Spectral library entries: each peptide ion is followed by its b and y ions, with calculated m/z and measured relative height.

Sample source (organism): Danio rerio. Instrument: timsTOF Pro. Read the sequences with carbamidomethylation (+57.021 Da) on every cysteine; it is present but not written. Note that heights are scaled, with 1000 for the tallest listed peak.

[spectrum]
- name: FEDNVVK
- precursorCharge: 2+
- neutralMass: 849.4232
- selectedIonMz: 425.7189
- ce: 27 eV
Product m/z	Height	label
246.18	641	y2
277.12	563	b2
345.25	592	y3
392.15	485	b3
459.29	680	y4
506.19	447	b4
574.32	893	y5
605.26	184	b5
703.36	1000	y6

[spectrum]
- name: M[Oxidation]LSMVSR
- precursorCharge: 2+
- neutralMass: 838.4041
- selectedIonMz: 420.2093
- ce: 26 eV
Product m/z	Height	label
261.13	69	b2
262.15	109	y2
348.16	122	b3
361.22	261	y3
479.20	17	b4
492.26	272	y4
579.29	1000	y5
692.38	290	y6

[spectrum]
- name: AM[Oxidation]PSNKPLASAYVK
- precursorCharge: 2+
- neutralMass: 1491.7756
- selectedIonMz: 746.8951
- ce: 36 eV
Product m/z	Height	label
219.08	281	b2
246.18	205	y2
316.13	124	b3
403.16	95	b4
409.24	333	y3
480.28	43	y4
517.21	105	b5
567.31	105	y5
638.35	1000	y6
645.30	43	b6
742.36	52	b7
751.43	124	y7
848.49	733	y8
855.44	181	b8
976.58	95	y9
1013.51	186	b10
1084.55	43	b11
1090.63	81	y10
1177.66	167	y11
1247.61	43	b12
1274.71	57	y12

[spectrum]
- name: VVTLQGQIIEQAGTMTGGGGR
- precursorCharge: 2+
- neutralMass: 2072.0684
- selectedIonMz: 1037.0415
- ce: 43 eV
Product m/z	Height	label
289.16	449	y3
300.19	510	b3
346.18	673	y4
403.20	571	y5
504.25	775	y6
541.33	694	b5
635.29	184	y7
726.41	1000	b7
736.34	510	y8
793.36	816	y9
839.50	469	b8
864.40	857	y10
952.58	714	b9
992.46	428	y11
1121.50	469	y12
1347.67	184	y14

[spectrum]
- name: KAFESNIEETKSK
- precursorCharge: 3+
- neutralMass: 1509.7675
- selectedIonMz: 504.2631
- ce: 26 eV
Product m/z	Height	label
232.15	77	y4++
234.14	88	y2
282.14	112	b5++
296.67	53	y5++
339.17	58	b6++
347.21	77	b3
361.19	115	y6++
362.24	213	y3
395.71	60	b7++
417.73	84	y7++
460.23	81	b8++
463.29	227	y4
474.75	41	y8++
476.25	210	b4
518.27	98	y9++
524.75	127	b9++
563.28	211	b5
575.27	57	b10++
582.79	77	y10++
592.33	675	y5
639.32	48	b11++
656.32	79	y11++
677.33	701	b6
682.84	67	b12++
691.84	88	y12++
721.37	1000	y6
790.41	89	b7
834.46	100	y7
919.45	19	b8
948.50	19	y8
1035.53	60	y9
1048.49	15	b9
1164.57	33	y10
1311.64	38	y11

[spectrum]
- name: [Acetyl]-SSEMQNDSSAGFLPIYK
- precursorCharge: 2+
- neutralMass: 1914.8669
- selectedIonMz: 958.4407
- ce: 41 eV
Product m/z	Height	label
310.18	791	y2
346.12	758	b3
423.26	450	y3
477.16	539	b4
520.31	956	y4
605.22	275	b5
633.40	1000	y5
719.27	242	b6
780.47	198	y6
834.29	527	b7
837.49	659	y7
908.52	637	y8
921.33	132	b8
995.56	396	y9
1079.39	99	b10
1082.59	275	y10
1136.42	330	b11
1197.61	231	y11
1311.66	220	y12

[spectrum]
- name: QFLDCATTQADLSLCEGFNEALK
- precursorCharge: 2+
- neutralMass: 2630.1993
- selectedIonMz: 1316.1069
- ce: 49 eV
Product m/z	Height	label
260.20	635	y2
276.13	500	b2
331.23	297	y3
389.22	595	b3
460.28	703	y4
504.25	176	b4
574.32	487	y5
664.28	527	b5
721.39	149	y6
735.31	541	b6
778.41	311	y7
836.36	676	b7
907.45	487	y8
937.41	122	b8
1065.47	324	b9
1067.48	432	y9
1136.50	135	b10
1180.57	514	y10
1251.53	176	b11
1267.60	473	y11
1364.62	1000	b12
1380.68	122	y12
1564.73	122	b14
1566.75	122	y14

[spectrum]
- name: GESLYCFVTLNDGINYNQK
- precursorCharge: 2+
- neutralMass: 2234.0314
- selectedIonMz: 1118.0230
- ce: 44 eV
Product m/z	Height	label
274.10	648	b3
275.17	703	y2
387.19	1000	b4
389.21	162	y3
550.25	257	b5
552.28	419	y4
666.32	662	y5
710.28	392	b6
779.40	432	y6
836.43	149	y7
951.45	595	y8
1057.47	338	b9